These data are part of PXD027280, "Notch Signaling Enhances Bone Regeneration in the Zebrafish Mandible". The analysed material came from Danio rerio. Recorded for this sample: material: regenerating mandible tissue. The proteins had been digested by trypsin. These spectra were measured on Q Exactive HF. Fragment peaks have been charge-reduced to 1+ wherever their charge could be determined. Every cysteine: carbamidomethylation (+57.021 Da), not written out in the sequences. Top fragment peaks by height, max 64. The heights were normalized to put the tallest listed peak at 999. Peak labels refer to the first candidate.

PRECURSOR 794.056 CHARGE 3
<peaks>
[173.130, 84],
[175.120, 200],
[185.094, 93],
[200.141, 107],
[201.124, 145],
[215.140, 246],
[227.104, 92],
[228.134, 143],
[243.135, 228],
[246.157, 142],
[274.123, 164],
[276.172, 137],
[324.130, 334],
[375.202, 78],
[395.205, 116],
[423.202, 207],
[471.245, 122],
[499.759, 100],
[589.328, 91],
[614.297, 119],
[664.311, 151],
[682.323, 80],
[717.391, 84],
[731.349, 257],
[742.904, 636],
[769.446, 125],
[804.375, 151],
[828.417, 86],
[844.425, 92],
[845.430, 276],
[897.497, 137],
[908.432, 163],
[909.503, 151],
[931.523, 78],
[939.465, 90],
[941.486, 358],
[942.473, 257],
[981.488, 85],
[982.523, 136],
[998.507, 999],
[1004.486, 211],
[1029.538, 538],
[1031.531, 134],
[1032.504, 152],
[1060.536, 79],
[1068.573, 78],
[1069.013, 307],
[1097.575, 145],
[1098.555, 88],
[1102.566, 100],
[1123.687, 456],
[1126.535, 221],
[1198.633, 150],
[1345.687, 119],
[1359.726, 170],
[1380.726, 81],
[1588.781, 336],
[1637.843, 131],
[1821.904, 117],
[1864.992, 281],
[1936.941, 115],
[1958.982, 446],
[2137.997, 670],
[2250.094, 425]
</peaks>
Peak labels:
| m/z | ion |
|---|---|
| 175.120 | y1 |
| 246.157 | y2 |
| 375.202 | y3 |
| 589.328 | b11-18^2 |
| 769.446 | b7 |
| 804.375 | y7 |
| 897.497 | b8 |
| 939.465 | b17^2 |
| 1032.504 | y9 |
| 1126.535 | y20^2 |
Putative IDs:
#1 KLEADLVQIQGEVEDSVQEAR, carrying an aluminium ion in place of three protons (+23.958 Da) at an undetermined site: 0.40
#2 anything else: 0.60
Observed mass: 2379.146 Da